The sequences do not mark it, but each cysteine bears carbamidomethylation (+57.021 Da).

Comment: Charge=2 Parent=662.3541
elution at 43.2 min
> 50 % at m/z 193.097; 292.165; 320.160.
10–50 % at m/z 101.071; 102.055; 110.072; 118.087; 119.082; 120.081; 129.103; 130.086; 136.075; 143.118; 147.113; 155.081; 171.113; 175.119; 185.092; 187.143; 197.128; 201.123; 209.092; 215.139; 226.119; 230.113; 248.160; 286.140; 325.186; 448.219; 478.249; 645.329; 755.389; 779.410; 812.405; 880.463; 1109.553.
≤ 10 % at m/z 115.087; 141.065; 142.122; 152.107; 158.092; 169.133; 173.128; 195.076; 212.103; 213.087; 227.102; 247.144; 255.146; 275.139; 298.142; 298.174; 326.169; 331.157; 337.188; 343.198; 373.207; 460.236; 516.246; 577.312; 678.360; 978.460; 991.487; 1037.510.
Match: LTTQTTTVTETK 99%
Precursor mass error: +0.5 ppm
Backbone bonds with an ion: 8 of 11
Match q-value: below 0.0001
Observed mass: 1322.694 Da
Order not shown by the fragments: L1-T2, T3-Q4, T9-E10
Interpreted peaks: 101.07 (Imm-Q), 215.14 (b2), 129.10 (y1-H2O), 147.11 (y1), 197.13 (b2-H2O), 187.14 (a2), 248.16 (y2), 880.46 (y8), 478.25 (y4), 102.06 (Imm-E), 130.09 (y1-NH3), 1109.55 (y10), 779.41 (y7), 298.17 (b3-H2O), 460.24 (y4-H2O), 991.49 (y9-NH3), 577.31 (y5), 678.36 (y6)

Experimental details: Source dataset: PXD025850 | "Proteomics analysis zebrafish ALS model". Sample origin: Danio rerio. Sample conditions: material: whole larvae; time: 6 days post fertilization. The digest was prepared with trypsin. The instrument used was Q Exactive.